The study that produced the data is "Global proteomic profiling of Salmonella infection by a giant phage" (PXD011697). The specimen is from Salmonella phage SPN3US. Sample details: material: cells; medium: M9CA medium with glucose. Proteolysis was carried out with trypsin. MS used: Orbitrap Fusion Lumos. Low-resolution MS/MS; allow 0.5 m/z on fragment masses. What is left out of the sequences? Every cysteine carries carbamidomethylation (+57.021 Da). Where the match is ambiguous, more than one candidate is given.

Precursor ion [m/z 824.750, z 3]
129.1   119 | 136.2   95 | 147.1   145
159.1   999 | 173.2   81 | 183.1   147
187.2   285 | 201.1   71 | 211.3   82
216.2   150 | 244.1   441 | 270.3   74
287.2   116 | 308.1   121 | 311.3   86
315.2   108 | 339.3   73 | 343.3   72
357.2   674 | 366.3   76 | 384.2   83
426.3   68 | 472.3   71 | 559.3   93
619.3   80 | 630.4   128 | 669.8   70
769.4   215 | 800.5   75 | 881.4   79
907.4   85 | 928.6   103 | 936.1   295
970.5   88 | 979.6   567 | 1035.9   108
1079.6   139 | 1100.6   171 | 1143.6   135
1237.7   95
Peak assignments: 129.1 = y1-H2O, 136.2 = imm. Y, 147.1 = y1, 159.1 = a2, 187.2 = b2, 216.2 = a3, 244.1 = b3, 287.2 = a4, 315.2 = b4, 339.3 = y3-H2O, 357.2 = y3, 384.2 = b5-H2O, 472.3 = y4, 559.3 = y5, 619.3 = y12²⁺, 630.4 = y6, 669.8 = y13²⁺, 769.4 = y15²⁺, 800.5 = y8, 907.4 = y17²⁺ or a10, 928.6 = y9, 936.1 = y18²⁺, 970.5 = y19-H2O²⁺, 979.6 = y19²⁺, 1035.9 = y20²⁺, 1079.6 = y21²⁺, 1100.6 = y11, 1143.6 = y23²⁺, 1237.7 = y12
Proposed sequence: SVGASLSGYIAQTHGDQGLASDPIK
Confidence: firm
Calculated mass: 2471.2292 Da
Backbone bonds with an ion: 17 of 24
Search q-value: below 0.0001
Neutral mass: 2471.228 Da
Order not shown by the fragments: S1-V2, G8-I10, A11-Q12, G15-D16, G18-L19, P23-I24